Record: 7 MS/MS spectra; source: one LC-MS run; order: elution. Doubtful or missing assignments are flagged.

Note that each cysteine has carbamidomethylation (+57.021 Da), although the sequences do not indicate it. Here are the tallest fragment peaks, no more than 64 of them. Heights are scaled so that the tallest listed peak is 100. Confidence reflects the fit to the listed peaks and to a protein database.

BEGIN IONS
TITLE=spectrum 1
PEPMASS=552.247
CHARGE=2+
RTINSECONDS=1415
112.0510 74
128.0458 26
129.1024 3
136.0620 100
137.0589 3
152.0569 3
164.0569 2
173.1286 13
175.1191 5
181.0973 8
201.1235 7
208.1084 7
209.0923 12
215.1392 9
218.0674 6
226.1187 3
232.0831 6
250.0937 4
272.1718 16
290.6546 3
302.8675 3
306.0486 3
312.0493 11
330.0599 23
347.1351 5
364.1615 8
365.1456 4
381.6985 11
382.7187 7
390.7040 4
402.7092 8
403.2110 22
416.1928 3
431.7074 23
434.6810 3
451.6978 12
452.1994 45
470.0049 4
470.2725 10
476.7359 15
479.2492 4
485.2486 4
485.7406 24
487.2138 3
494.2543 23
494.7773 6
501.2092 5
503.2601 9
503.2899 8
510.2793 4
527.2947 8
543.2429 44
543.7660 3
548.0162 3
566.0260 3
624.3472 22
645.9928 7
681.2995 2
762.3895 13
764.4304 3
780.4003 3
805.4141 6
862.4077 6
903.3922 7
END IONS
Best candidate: QPSS[Phospho]PGPTPR
Reliability: tentative, 60%
Other candidates: QPS[Phospho]SPGPTPR [doubtful, 35%]
The site of the modification is ambiguous.
Fragment ions (top candidate): 175.1191 y1, 208.1084 b2-H2O, 209.0923 b2-NH3, 226.1187 b2, 272.1718 y2, 390.7040 y8-H3PO4 2+, 470.2725 y4, 503.2601 parent-H3PO4 2+, 527.2947 y5, 543.2429 parent-H2O 2+, 624.3472 y6, 780.4003 y8-H3PO4

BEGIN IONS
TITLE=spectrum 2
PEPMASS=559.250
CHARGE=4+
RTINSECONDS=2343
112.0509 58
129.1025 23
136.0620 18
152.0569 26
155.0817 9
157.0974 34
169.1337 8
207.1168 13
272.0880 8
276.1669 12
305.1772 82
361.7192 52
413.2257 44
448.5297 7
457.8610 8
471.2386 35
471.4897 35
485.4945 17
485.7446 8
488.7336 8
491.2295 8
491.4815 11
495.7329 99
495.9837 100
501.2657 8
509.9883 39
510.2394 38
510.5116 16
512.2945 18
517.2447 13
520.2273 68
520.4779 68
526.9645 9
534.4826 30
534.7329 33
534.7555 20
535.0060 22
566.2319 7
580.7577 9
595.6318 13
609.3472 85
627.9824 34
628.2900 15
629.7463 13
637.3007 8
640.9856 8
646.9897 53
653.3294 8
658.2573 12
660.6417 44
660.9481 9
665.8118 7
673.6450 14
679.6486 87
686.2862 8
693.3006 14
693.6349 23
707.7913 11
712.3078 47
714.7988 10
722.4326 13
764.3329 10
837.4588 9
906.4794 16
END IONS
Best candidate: VGPGDDRHS[Phospho]TKS[Phospho]DLPVHTR
Reliability: tentative, 55%
Other candidates: VGPGDDRHST[Phospho]KS[Phospho]DLPVHTR [doubtful, 30%]; VGPGDDRHS[Phospho]T[Phospho]KSDLPVHTR [doubtful, 15%]
The site of the modification is ambiguous.
Fragment ions (top candidate): 129.1025 a2, 157.0974 b2, 207.1168 y3 2+, 276.1669 y2, 305.1772 y5 2+, 361.7192 y6 2+, 413.2257 y3, 512.2945 y4, 520.2273 y17 4+, 520.4779 y17 4+ 13C, 534.4826 y18 4+, 534.7329 y18 4+ 13C, 534.7555 parent-H3PO4 4+, 535.0060 parent-H3PO4 4+ 13C, 609.3472 y5, 660.9481 y16 3+, 693.3006 y17 3+, 693.6349 y17 3+ 13C, 707.7913 b13-H3PO4 2+, 712.3078 y18 3+, 722.4326 y6, 764.3329 b14-H3PO4 2+, 837.4588 y7, 906.4794 y8-H3PO4

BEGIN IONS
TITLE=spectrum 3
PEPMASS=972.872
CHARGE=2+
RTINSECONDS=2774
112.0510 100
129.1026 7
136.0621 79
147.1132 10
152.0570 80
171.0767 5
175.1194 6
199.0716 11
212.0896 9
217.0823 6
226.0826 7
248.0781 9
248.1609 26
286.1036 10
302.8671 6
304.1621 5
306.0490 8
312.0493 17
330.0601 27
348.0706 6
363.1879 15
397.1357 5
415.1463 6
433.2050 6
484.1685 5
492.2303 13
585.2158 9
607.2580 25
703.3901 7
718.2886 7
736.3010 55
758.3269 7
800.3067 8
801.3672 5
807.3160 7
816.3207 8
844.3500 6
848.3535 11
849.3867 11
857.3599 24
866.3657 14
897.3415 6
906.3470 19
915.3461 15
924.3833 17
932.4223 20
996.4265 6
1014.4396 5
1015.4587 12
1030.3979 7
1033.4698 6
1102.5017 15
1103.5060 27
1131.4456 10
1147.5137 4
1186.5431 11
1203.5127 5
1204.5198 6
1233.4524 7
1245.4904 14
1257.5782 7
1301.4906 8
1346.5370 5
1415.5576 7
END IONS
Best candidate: DSDDSAAT[Phospho]PQDETVEER
Reliability: leaning, 65%
Other candidates: DSDDS[Phospho]AATPQDETVEER [doubtful, 15%]; DS[Phospho]DDSAATPQDETVEER [doubtful, 5%]
The site of the modification is ambiguous.
Fragment ions (top candidate): 175.1194 y1, 304.1621 y2, 433.2050 y3, 866.3657 y16-H3PO4 2+, 906.3470 y16-H2O 2+, 1102.5017 y9

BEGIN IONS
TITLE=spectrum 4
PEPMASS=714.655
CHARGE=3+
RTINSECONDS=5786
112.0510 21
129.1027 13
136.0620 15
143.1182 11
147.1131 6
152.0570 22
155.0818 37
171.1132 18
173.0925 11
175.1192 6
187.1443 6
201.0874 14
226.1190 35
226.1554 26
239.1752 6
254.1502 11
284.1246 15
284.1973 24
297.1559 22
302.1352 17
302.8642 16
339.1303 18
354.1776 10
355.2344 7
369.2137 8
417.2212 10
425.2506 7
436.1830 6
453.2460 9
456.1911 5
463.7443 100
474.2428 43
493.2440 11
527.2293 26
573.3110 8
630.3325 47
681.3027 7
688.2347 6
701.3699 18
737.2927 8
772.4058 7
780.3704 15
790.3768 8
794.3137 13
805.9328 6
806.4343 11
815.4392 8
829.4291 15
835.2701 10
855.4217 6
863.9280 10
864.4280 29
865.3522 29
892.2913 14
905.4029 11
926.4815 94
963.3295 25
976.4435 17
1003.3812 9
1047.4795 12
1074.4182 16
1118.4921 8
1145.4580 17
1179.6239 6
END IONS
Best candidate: [Gln->pyro-Glu]-QSGT[Phospho]PPGM[Oxidation]GAPGVPGAAGVGGAGGR
Reliability: fairly confident, 85%
Other candidates: [Gln->pyro-Glu]-QS[Phospho]GTPPGM[Oxidation]GAPGVPGAAGVGGAGGR [doubtful, 15%]
The site of the modification is ambiguous.
Fragment ions (top candidate): 155.0818 internal-PG, 175.1192 y1, 226.1190 internal-GAP, 254.1502 internal-PGV, 297.1559 internal-PGAA, 339.1303 b4-H3PO4, 354.1776 internal-PGAAG, 417.2212 y5, 436.1830 b5-H3PO4, 453.2460 internal-PGAAGV, 456.1911 internal-PPGM[Oxidation]G, 463.7443 y12 2+, 474.2428 y6, 527.2293 internal-PPGM[Oxidation]GA, 573.3110 y7, 630.3325 y8, 688.2347 b7, 701.3699 y9, 737.2927 b8-H3PO4, 772.4058 y10, 794.3137 b9-H3PO4, 829.4291 y11, 835.2701 b8, 865.3522 b10-H3PO4, 892.2913 b9, 926.4815 y12, 963.3295 b10, 1118.4921 b13-H3PO4, 1179.6239 y15

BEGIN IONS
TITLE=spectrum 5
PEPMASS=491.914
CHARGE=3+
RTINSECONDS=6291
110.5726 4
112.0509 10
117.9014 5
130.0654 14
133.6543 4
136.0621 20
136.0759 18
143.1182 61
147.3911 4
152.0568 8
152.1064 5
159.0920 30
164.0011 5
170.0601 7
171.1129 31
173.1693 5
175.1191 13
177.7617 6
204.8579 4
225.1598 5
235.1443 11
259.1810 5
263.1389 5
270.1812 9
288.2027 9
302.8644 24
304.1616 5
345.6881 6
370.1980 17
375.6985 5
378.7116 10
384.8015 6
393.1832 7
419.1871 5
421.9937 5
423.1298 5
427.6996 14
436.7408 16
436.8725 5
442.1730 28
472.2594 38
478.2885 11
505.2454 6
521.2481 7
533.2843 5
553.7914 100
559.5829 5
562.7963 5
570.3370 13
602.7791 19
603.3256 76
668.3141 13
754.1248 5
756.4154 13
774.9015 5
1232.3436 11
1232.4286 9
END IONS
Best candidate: GIVYAIS[Phospho]PDRFR
Reliability: confident, 99%
Other candidates: none
Fragment ions: 136.0759 immonium Y, 143.1182 a2, 171.1129 b2, 175.1191 y1, 235.1443 internal-VY-CO, 263.1389 internal-VY, 270.1812 b3, 345.6881 y5 2+, 436.7408 y7-H3PO4 2+, 472.2594 y8-H3PO4 2+, 478.2885 y3, 521.2481 y8 2+, 553.7914 y9-H3PO4 2+, 602.7791 y9 2+, 603.3256 y10-H3PO4 2+

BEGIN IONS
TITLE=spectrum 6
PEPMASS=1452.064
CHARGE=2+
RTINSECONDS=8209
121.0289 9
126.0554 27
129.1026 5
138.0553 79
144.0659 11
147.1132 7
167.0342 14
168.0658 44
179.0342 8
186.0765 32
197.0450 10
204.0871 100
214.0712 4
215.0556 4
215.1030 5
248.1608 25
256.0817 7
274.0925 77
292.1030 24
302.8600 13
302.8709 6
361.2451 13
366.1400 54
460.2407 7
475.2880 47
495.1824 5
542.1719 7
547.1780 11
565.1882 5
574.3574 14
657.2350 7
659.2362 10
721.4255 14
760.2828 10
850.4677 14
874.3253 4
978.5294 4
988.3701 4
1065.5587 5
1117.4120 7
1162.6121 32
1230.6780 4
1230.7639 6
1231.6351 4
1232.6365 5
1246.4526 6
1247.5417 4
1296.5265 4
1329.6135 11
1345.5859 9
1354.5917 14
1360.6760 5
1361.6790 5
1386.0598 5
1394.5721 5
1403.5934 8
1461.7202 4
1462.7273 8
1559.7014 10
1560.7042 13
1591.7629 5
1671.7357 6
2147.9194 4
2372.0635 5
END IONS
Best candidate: DVMS[Phospho]DETNNEETES[Phospho]PSQEFVNITK
Reliability: leaning, 75%
Other candidates: DVMSDET[Phospho]NNEETES[Phospho]PSQEFVNITK [doubtful, 20%]
The site of the modification is ambiguous.
Fragment ions (top candidate): 129.1026 y1-H2O, 147.1132 y1, 215.1030 b2, 248.1608 y2, 361.2451 y3, 475.2880 y4, 574.3574 y5, 659.2362 b6-H3PO4, 721.4255 y6, 760.2828 b7-H3PO4, 850.4677 y7, 874.3253 b8-H3PO4, 978.5294 y8, 988.3701 b9-H3PO4, 1065.5587 y9, 1117.4120 b10-H3PO4, 1162.6121 y10, 1231.6351 y11-H3PO4, 1232.6365 y11-H3PO4 13C, 1246.4526 b11-H3PO4, 1329.6135 y11, 1360.6760 y12-H3PO4, 1361.6790 y12-H3PO4 13C, 1461.7202 y13-H3PO4, 1559.7014 y13, 1560.7042 y13 13C

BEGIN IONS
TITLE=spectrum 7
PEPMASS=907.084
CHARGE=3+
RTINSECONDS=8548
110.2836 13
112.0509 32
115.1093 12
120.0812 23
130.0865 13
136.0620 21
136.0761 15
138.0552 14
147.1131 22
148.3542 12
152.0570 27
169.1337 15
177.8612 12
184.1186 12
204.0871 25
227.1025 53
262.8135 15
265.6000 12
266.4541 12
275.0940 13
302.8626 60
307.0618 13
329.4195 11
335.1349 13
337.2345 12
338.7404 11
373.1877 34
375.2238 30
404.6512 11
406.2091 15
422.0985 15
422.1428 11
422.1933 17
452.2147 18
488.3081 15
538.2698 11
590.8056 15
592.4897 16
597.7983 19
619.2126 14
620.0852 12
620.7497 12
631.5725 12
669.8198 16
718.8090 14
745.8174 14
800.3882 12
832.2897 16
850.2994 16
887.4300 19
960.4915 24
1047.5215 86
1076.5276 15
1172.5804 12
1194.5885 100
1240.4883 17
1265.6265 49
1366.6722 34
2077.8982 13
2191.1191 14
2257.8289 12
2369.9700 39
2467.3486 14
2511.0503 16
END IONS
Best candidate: EGS[Phospho]PVSGSSPFQLTAFSDEDIIDLK
Reliability: doubtful, 35%
Other candidates: EGSPVSGSS[Phospho]PFQLTAFSDEDIIDLK [doubtful, 30%]; EGSPVS[Phospho]GSSPFQLTAFSDEDIIDLK [doubtful, 15%]; EGSPVSGS[Phospho]SPFQLTAFSDEDIIDLK [doubtful, 10%]
The site of the modification is ambiguous.
Fragment ions (top candidate): 120.0812 immonium F, 130.0865 y1-NH3, 147.1131 y1, 373.1877 internal-PFQ, 375.2238 y3, 452.2147 b5-H3PO4, 488.3081 y4, 597.7983 y10 2+, 619.2126 b6-H2O, 850.2994 b9-H2O, 960.4915 y8, 1047.5215 y9, 1076.5276 y20-H2O 2+, 1194.5885 y10, 1240.4883 b12, 1265.6265 y11, 1366.6722 y12

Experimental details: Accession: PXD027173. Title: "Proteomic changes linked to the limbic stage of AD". organism=Homo sapiens. Sample conditions: material: brain tissue, entorhinal cortex; clinical group: Alzheimer's disease (Braak stage III-IV); extract: Fe(III)-IMAC phosphopeptide enrichment. The digesting enzyme was trypsin. Setup: Q Exactive HF, HCD.